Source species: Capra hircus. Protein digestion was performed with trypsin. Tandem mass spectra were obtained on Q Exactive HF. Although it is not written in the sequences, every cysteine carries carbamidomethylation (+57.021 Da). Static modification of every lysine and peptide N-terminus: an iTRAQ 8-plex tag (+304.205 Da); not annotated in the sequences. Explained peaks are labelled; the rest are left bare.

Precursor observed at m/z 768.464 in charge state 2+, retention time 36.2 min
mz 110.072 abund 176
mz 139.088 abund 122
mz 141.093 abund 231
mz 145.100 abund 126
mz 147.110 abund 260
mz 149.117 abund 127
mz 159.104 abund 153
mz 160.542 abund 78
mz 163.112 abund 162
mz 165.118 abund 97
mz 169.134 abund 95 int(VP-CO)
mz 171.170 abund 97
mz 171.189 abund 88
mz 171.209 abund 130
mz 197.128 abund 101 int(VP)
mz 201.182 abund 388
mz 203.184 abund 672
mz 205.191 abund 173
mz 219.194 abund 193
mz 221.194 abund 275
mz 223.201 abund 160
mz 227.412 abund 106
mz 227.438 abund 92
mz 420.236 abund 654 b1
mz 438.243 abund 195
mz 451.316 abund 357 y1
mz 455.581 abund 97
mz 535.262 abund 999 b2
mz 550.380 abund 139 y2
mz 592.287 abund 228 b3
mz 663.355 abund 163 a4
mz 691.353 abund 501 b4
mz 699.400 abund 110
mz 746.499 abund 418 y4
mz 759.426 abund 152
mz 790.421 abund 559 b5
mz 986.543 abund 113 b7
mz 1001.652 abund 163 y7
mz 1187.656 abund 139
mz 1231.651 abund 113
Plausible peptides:
  DN[+0.9840]GVVPVVK (99%)
Mods: deamidation on N2 | Matched intensity: 49% | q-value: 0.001 | Neutral mass: 1534.913 Da